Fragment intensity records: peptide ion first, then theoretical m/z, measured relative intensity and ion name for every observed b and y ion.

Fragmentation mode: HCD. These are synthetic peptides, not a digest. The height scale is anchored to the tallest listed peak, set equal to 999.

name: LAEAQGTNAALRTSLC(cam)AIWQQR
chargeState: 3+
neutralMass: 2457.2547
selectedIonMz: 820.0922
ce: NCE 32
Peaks
175.12|60 "y1"
185.13|300 "b2"
303.18|20 "y2"
314.17|170 "b3"
385.21|50 "b4"
431.24|30 "y3"
513.27|20 "b5"
617.32|110 "y4"
709.87|30 "y11++"
730.40|50 "y5"
766.41|40 "y12++"
801.44|60 "y6"
801.93|130 "y13++"
837.45|150 "y14++"
894.47|210 "y15++"
944.99|160 "y16++"
961.47|80 "y7"
973.50|999 "y17++"
1014.52|10 "b19++"
1037.53|519 "y18++"
1073.05|430 "y19++"
1074.55|30 "y8"
1137.57|220 "y20++"
1161.58|30 "y9"
1173.09|100 "y21++"
1262.63|40 "y10"
//

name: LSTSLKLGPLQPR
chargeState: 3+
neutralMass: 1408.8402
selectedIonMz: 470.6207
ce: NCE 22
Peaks
201.12|200 "b2"
272.17|30 "y2"
305.69|30 "y5++"
334.20|10 "y6++"
400.23|30 "y3"
454.79|40 "y8++"
511.33|90 "y9++"
513.31|10 "y4"
554.85|250 "y10++"
605.37|999 "y11++"
610.37|60 "y5"
630.38|10 "b6"
648.89|649 "y12++"
667.39|60 "y6"
780.47|40 "y7"
//

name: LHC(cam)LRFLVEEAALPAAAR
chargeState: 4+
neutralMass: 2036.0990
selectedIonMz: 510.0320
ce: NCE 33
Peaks
175.12|80 "y1"
243.15|440 "y5++"
246.16|10 "y2"
251.15|190 "b2"
299.69|10 "y6++"
317.19|110 "y3"
388.23|240 "y4"
411.18|30 "b3"
414.22|20 "b6++"
470.76|90 "b7++"
485.28|999 "y5"
520.30|120 "b8++"
524.26|10 "b4"
584.82|190 "b9++"
598.37|40 "y6"
649.34|460 "b10++"
669.40|20 "y7"
680.37|20 "b5"
684.86|300 "b11++"
720.38|70 "b12++"
827.43|20 "b6"
940.52|50 "b7"
1039.59|60 "b8"
1168.63|30 "b9"
1297.67|20 "b10"
1368.71|10 "b11"
1439.75|10 "b12"
//

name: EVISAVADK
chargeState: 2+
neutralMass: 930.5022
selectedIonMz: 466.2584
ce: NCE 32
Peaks
147.11|160 "y1"
229.12|220 "b2"
262.14|210 "y2"
333.18|370 "y3"
342.20|30 "b3"
352.20|30 "y7++"
432.25|220 "y4"
503.28|250 "y5"
590.31|999 "y6"
703.40|450 "y7"
802.47|10 "y8"
//

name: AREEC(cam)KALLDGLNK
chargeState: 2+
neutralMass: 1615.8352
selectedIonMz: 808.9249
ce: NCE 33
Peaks
147.11|230 "y1"
228.15|80 "b2"
261.16|889 "y2"
357.19|60 "b3"
374.24|90 "y3"
423.20|100 "b7++"
431.26|859 "y4"
479.74|170 "b8++"
486.23|280 "b4"
536.28|110 "b9++"
546.29|300 "y5"
593.80|190 "b10++"
622.31|150 "b11++"
646.26|120 "b5"
659.37|230 "y6"
678.85|130 "b12++"
735.87|290 "b13++"
772.46|110 "y7"
773.41|20 "y13++"
774.36|280 "b6"
843.49|90 "y8"
845.39|260 "b7"
958.48|380 "b8"
971.59|30 "y9"
1071.56|340 "b9"
1131.62|70 "y10"
1186.59|999 "b10"
1243.61|210 "b11"
1356.69|320 "b12"
1389.70|40 "y12"
1470.74|70 "b13"
//

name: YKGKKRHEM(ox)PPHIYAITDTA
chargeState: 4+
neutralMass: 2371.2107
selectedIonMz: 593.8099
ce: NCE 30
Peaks
191.10|250 "y2"
292.17|50 "b2"
502.60|160 "b12+++"
514.29|20 "b8++"
540.29|180 "b13+++"
551.28|20 "y10++"
587.81|20 "b9++"
594.65|450 "b14+++"
618.33|999 "b15+++"
656.02|160 "b16+++"
689.70|110 "b17+++"
728.05|509 "b18+++"
753.39|250 "b12++"
761.73|50 "b19+++"
809.94|130 "b13++"
891.47|60 "b14++"
926.99|130 "b15++"
983.53|70 "b16++"
1091.56|20 "b18++"
//

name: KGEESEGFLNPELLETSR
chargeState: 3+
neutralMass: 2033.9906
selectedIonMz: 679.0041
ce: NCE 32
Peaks
175.12|70 "y1"
262.15|50 "y2"
315.17|20 "b3"
359.16|20 "b7++"
363.20|210 "y3"
432.69|10 "b8++"
444.21|50 "b4"
472.76|709 "y8++"
489.23|20 "b9++"
492.24|450 "y4"
529.78|30 "y9++"
531.24|40 "b5"
546.25|30 "b10++"
594.78|30 "b11++"
605.33|649 "y5"
659.30|20 "b12++"
660.28|90 "b6"
717.30|340 "b7"
718.41|729 "y6"
847.45|260 "y7"
864.37|829 "b8"
944.50|999 "y8"
977.46|410 "b9"
1058.55|140 "y9"
1091.50|430 "b10"
1317.60|50 "b12"
//

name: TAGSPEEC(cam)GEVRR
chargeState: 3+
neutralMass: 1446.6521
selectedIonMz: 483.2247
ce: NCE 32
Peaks
173.09|170 "b2"
175.12|50 "y1"
230.11|40 "b3"
317.15|10 "b4"
388.70|50 "y6++"
430.29|20 "y3"
453.22|70 "y7++"
517.74|40 "y8++"
566.26|460 "y9++"
609.78|110 "y10++"
638.29|999 "y11++"
673.81|220 "y12++"
//

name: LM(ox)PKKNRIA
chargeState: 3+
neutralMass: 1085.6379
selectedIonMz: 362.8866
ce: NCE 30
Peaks
203.14|20 "y2"
261.13|80 "b2"
301.19|50 "y5++"
359.24|80 "y3"
365.24|260 "y6++"
413.77|999 "y7++"
442.76|20 "b7++"
473.28|270 "y4"
487.28|370 "y8++"
601.38|709 "y5"
729.47|260 "y6"
826.53|40 "y7"
//

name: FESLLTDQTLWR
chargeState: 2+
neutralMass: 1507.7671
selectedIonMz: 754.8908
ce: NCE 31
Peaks
175.12|140 "y1"
277.12|450 "b2"
361.20|130 "y2"
364.15|320 "b3"
474.28|80 "y3"
477.23|40 "b4"
575.33|100 "y4"
590.32|10 "b5"
703.39|320 "y5"
818.42|300 "y6"
919.46|999 "y7"
934.45|30 "b8"
1032.55|679 "y8"
1145.63|150 "y9"
1232.66|519 "y10"
1361.71|40 "y11"
//

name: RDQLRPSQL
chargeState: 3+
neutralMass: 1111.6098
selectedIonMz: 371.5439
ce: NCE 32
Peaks
132.10|569 "y1"
272.14|526 "b2"
335.19|784 "b5++"
383.72|172 "b6++"
400.19|398 "b3"
427.24|999 "b7++"
491.26|247 "b8++"
513.28|247 "b4"
//

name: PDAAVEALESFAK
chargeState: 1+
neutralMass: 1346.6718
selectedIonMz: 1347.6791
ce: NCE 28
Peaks
284.12|190 "b3"
355.16|380 "b4"
452.25|380 "y4"
454.23|480 "b5"
581.29|400 "y5"
583.27|549 "b6"
654.31|999 "b7"
694.38|440 "y6"
765.41|569 "y7"
767.39|599 "b8"
894.46|500 "y8"
896.44|769 "b9"
983.47|539 "b10"
993.53|130 "y9"
1064.56|140 "y10"
1130.54|200 "b11"
1135.60|649 "y11"
1201.57|320 "b12"
//

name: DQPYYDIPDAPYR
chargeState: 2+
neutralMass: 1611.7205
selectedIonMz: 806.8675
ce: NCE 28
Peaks
175.12|40 "y1"
244.09|290 "b2"
341.15|40 "b3"
435.24|90 "y3"
504.21|50 "b4"
506.27|310 "y4"
621.30|30 "y5"
667.27|20 "b5"
685.32|589 "y11++"
718.35|999 "y6"
782.30|20 "b6"
831.44|270 "y7"
895.38|40 "b7"
946.46|310 "y8"
1109.53|370 "y9"
1272.59|110 "y10"
1369.64|370 "y11"
//

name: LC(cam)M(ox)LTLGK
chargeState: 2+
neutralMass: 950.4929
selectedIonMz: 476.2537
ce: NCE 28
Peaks
147.11|360 "y1"
204.13|450 "y2"
274.12|490 "b2"
317.22|240 "y3"
418.27|340 "y4"
419.71|779 "y7++"
421.16|130 "b3"
531.35|340 "y5"
534.24|30 "b4"
635.29|70 "b5"
678.39|999 "y6"
838.42|849 "y7"
//